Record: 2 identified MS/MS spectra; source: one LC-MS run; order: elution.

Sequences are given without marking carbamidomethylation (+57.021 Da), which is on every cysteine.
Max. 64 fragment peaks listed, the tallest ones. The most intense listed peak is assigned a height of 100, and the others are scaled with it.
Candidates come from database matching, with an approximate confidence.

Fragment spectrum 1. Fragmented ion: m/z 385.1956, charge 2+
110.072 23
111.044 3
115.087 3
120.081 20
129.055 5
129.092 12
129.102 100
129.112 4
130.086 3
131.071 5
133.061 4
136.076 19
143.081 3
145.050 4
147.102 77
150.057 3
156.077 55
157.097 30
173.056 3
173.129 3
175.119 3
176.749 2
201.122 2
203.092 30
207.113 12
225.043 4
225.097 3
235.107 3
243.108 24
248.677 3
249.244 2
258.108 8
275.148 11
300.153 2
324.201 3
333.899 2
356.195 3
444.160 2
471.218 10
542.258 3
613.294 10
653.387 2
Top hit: GVAADLSH
Confidence: firm
Not ruled out: -
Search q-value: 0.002
Cleavage: one end was not made by the enzyme
Explained peaks: imm H 110.07, internal AA-CO 115.09, a2 129.10, internal AA 143.08, y1 156.08, b2 157.10, internal LS-CO 173.13, internal LS 201.12, y2-H2O 225.10, y2 243.11, internal AAD 258.11, internal ADL 300.15, y3 356.20, y4 471.22, y5 542.26, y6 613.29

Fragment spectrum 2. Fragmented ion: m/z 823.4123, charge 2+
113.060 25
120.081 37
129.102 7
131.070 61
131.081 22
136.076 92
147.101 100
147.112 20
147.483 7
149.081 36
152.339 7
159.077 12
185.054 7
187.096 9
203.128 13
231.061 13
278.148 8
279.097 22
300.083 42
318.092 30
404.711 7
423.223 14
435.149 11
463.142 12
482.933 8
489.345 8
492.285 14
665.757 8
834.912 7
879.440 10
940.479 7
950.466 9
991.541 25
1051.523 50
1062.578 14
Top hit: SAYDFASGELLTLMK
Confidence: good
Not ruled out: -
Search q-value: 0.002
Explained peaks: imm F 120.08, y1-H2O 129.10, a2 131.08, imm Y 136.08, y1 147.11, b2 159.08, y2 278.15, y4 492.29, y9 991.54, y10 1062.58

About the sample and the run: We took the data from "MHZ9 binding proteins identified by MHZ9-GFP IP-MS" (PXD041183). Organism: Oryza sativa. Seedlings treated with ethylene, proteins extracted in NP-40 IP buffer, GFP-Trap bead immunoprecipitation, elution in SDS loading buffer; LC-MS/MS on a Q Exactive. Recorded for this sample: material: etiolated seedlings; treatment: ethylene; dose: 10 μL/L; time: 8 h ethylene, 2-day-old seedlings; extract: GFP-Trap immunoprecipitation. Protease for the digest: trypsin. The peptides were measured on Q Exactive.